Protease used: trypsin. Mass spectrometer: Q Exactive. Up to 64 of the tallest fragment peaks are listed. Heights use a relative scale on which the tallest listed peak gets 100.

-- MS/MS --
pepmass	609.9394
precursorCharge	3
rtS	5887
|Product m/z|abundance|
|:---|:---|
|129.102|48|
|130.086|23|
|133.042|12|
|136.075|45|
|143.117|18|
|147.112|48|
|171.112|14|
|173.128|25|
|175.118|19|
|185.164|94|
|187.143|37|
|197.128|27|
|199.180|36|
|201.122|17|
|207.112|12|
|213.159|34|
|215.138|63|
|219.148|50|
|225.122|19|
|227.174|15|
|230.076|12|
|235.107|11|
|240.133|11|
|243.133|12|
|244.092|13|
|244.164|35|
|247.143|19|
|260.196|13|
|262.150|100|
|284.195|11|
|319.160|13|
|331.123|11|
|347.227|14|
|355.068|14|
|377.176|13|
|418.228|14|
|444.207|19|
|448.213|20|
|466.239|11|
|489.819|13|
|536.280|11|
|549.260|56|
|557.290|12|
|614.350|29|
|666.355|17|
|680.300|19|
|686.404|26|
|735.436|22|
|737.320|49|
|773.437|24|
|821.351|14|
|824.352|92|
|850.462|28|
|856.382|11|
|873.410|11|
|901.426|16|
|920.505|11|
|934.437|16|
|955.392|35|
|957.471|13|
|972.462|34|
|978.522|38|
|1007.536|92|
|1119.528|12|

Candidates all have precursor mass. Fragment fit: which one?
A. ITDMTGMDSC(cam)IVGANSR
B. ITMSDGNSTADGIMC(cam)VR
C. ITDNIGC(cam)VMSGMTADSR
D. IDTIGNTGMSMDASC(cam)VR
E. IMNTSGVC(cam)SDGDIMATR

C: ITDNIGC(cam)VMSGMTADSR. Matched ions (b and y): 3 for A, 2 for B, 13 for C, 1 for D and 1 for E.

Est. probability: 0.99
Peak labels:
262.150	y2
824.352	y8
215.138	b2
549.260	y5
737.320	y7
187.143	a2
955.392	y9
197.128	b2-H2O
448.213	y4
175.118	y1
444.207	b4
680.300	y6
377.176	y3
133.042	imm(C(cam))
557.290	b5
856.382	b8-NH3
873.410	b8
331.123	int. TDN
Another precursor seems to contribute: VISFSPVTELK (2+), giving y1 147.112, b2 213.159, y2 260.196, y6 686.404, y7 773.437, y8 920.505, y9 1007.536